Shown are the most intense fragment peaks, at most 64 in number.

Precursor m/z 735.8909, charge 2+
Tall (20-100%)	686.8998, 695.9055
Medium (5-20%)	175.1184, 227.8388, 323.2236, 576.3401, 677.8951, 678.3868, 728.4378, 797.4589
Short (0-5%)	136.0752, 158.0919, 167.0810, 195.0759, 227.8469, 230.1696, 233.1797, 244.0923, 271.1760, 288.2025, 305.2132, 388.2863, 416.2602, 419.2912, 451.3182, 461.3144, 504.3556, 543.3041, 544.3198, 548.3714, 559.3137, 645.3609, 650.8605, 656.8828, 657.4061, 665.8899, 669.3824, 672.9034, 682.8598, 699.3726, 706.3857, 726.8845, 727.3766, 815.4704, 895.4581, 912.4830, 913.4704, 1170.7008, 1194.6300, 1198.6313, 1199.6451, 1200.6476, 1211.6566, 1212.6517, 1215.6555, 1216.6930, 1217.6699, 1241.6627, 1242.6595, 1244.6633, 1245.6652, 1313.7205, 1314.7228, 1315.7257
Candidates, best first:
  (+304.21)-RDS(+79.97)ALQQLR 99%
Elemental formula: C52[13C]7H105N18[15N]2O21P
Error: -0.3 ppm
Bond coverage: 8 of 8
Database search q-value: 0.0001
Protein match: Centrosomal protein of 85 kDa (CEP85, Q6P2H3)
Residues: 621-629
Organism: Homo sapiens
Neutral mass: 1469.767 Da
Ion assignments: 175.1184 [y1], 288.2025 [y2], 416.2602 [y3], 544.3198 [y4], 657.4061 [y5], 728.4378 [y6], 461.3144 [b1], 576.3401 [b2], 158.0919 [y1-NH3], 271.1760 [y2-NH3], 797.4589 [y7-H3PO4], 912.4830 [y8-H3PO4], 559.3137 [b2-NH3], 645.3609 [b3-H3PO4], 543.3041 [b7-H3PO4(2+)], 686.8998 [precursor-H3PO4(2+)], 726.8845 [precursor-H2O(2+)], 727.3766 [precursor-NH3(2+)], 305.2132 [whole tag]

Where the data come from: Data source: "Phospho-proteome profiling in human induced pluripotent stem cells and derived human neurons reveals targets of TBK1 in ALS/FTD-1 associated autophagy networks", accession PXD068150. Species sampled: Homo sapiens. Proteolysis was carried out with trypsin. Frag. method: HCD.